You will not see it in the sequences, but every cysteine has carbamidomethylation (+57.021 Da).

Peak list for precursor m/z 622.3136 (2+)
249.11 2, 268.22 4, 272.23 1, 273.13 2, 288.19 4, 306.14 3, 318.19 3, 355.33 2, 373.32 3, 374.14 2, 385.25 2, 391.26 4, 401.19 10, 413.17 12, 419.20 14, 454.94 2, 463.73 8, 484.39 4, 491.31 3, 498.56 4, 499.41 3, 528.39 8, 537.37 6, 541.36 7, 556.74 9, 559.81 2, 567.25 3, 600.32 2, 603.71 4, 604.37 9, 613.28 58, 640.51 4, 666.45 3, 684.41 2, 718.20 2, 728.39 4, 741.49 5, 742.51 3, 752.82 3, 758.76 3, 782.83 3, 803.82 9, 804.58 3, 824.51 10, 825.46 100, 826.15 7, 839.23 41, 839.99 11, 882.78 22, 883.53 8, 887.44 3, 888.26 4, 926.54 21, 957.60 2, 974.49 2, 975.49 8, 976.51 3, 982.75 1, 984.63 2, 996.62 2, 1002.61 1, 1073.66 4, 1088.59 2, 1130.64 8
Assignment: IGFTPDEEIGR(+10.01)
Reliability: confident
Molecular formula: C48[13C]6H84N10[15N]4O19
Precursor mass error: +0.5 ppm
Bond coverage: 8 of 10
Source protein: Peptidase T (pepT, A6QF52)
Location: 168-178
Observed mass: 1242.613 Da
Ion assignments:
ion	m/z
y7	825.46
y8	926.54
b4	419.20
y7++	413.17
b4-H2O	401.19
y10-H2O++	556.74
y9-H2O++	528.39
y8++	463.73
y10	1130.64
y9++	537.37
y9	1073.66
a4	391.26
y4	484.39
y6	728.39
b3	318.19
a9	974.49
y3	355.33
b9	1002.61

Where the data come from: Source organism: Staphylococcus aureus subsp. aureus str. Newman. Cleaved with trypsin. Fragments were measured at unit resolution, so match them within 0.5 m/z.